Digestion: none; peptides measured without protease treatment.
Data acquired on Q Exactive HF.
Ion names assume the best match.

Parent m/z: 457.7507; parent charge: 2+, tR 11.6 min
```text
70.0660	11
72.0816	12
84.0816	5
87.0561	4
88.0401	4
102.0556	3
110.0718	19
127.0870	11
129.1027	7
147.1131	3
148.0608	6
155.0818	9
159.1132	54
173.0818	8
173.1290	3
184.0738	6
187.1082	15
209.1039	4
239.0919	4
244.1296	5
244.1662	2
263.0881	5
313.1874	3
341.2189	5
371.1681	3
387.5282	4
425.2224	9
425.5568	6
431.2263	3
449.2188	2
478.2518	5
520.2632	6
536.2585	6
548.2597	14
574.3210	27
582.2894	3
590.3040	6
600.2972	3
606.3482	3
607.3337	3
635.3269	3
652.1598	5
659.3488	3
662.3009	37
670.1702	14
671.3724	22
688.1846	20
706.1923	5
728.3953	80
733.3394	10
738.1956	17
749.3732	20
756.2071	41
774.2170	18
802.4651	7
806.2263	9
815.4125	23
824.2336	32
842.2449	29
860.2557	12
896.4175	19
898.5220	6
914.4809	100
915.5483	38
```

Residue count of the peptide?
9 amino acid residues.

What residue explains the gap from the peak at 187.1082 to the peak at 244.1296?
The separation is 57.0214, consistent with glycine (G) at residue mass 57.0215.

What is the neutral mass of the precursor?
913.487 Da, found by subtracting 1.00728 from the m/z and multiplying the difference by 2.

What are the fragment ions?
* 147.11 = y1
* 574.32 = y5
* 671.37 = y6
* 728.40 = y7
* 187.11 = b2
* 244.13 = b3
* 129.10 = y1-18
* 159.11 = a2
* 313.19 = int. PSK
* 70.07 = immonium P
* 72.08 = immonium V
* 84.08 = immonium K-17
* 88.04 = immonium D

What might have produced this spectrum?
SVGPPSKDK
P(correct): 95%
Other possibilities: none in contention

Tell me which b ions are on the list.
b2 and b3.

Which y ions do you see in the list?
y1, y5, y6 and y7.

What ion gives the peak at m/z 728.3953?
That peak, m/z 728.3953, is y7: the last 7 residues (GPPSKDK), charge 1+.